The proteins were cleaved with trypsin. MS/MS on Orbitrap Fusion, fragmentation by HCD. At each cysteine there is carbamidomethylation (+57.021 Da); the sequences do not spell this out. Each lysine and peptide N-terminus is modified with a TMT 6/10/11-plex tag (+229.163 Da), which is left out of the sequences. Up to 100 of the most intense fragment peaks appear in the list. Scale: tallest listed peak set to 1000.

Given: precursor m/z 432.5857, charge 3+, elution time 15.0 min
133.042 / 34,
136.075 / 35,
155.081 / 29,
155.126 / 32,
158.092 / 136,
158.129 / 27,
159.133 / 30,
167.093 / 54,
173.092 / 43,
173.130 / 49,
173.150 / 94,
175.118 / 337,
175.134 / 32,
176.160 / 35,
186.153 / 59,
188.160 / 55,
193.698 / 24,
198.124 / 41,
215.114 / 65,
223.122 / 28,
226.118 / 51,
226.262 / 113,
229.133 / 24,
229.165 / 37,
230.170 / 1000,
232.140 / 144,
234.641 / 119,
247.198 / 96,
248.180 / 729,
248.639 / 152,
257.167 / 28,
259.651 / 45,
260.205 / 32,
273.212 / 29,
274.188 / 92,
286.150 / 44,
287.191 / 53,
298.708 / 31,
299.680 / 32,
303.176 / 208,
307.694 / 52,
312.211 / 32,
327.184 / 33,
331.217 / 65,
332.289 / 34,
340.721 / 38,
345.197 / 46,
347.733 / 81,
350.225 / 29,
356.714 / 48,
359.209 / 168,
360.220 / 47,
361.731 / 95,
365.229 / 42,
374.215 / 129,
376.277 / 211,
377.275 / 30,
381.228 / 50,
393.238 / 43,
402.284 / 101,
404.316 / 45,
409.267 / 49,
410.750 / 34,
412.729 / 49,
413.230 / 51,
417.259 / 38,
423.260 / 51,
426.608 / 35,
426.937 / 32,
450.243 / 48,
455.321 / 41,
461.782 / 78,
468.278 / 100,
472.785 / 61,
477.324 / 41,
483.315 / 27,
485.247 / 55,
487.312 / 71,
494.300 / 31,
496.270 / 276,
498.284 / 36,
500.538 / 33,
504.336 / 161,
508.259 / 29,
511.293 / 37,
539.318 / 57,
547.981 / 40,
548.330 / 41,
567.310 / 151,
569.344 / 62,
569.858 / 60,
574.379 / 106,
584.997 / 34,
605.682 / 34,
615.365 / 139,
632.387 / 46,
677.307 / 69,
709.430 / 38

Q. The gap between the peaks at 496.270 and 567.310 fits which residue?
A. Difference 71.040, in line with alanine (A) (residue mass 71.037).

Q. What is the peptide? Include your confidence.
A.
#1 EHAPQQK (0.98)

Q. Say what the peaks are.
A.
230.170 → intact tag
248.639 → b2(2+)
331.217 → a1
356.714 → y4-NH3(2+)
359.209 → b1
365.229 → y4(2+)
376.277 → y1
468.278 → a2
487.312 → y2-NH3
496.270 → b2
504.336 → y2
539.318 → a3
567.310 → b3
615.365 → y3-NH3
632.387 → y3